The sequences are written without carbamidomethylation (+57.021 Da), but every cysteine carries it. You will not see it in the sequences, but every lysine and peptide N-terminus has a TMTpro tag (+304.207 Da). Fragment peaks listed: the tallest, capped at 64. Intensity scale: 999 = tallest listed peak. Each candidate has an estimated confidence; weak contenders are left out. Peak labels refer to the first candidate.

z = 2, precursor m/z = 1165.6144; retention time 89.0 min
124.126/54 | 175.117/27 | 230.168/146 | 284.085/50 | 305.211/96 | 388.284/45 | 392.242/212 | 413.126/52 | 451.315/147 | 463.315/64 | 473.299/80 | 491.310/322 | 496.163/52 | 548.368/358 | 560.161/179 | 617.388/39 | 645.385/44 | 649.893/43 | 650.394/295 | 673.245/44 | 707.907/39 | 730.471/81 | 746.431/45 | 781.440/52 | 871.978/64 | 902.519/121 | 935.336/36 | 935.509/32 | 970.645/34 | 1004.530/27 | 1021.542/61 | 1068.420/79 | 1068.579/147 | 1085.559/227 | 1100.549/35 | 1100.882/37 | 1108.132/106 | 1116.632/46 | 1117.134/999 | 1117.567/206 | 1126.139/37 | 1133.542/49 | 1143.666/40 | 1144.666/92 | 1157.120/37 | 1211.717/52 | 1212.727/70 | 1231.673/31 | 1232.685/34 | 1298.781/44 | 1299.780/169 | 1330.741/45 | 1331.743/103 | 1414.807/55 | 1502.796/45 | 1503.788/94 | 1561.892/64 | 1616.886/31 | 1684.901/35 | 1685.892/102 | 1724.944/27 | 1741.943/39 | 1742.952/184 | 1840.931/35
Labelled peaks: 305.211: intact tag | 392.242: b1 | 451.315: y1 | 463.315: a2 | 473.299: b2-H2O | 491.310: b2 | 548.368: y2 | 617.388: y3-H3PO4 | 645.385: b4 | 730.471: y4-H3PO4 | 746.431: b5 | 902.519: y6-H3PO4 | 1021.542: b8 | 1116.632: precursor-H3PO4++ | 1211.717: y9-H3PO4 | 1212.727: y9-H3PO4 M+1 | 1231.673: b10 | 1232.685: b10 M+1 | 1330.741: b11 | 1502.796: b13 | 1684.901: b15-H3PO4 | 1741.943: y15-H3PO4
Top hit: SVPGTTSSPLVGDIS[Phospho]PK, probability 0.99
Molecular formula: C87[13C]14H171N20[15N]4O35P
Mass error: -12.2 ppm
Intensity explained: 33%
Cleavages seen: 10 of 16
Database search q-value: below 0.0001
From protein: Sex comb on midleg-like protein 2 (SCML2, Q9UQR0)
Protein positions: 576-592
Species: Homo sapiens
Residues the ladder does not order: P3-G4, T6-S8, P9-L10, G12-D13, I14-S15

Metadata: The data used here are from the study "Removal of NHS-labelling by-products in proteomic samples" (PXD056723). Species in the dataset: Homo sapiens and Bos taurus. The study develops a post-labelling treatment to reverse over-labelling of serine, threonine and tyrosine residues by NHS-ester isobaric (TMT) reagents, aiming to improve identification and quantitation. A BSA/casein digest was treated with methanol, ammonium hydroxide, hydroxylamine or methylamine, and TMTpro-labelled Expi293 human cell peptides were quenched with Tris, hydroxylamine or methylamine, then pooled and phospho-enriched to test compatibility with phosphopeptides. The sample: strain: Expi293; material: cell line tryptic peptides; treatment: pooled quench conditions; extract: phosphopeptide enriched (Zr IMAC); pooled channels: Tris, hydroxylamine, methylamine quench. Enzymatic digestion was performed using trypsin. Instrument used: Orbitrap Ascend. Fragmentation used: HCD.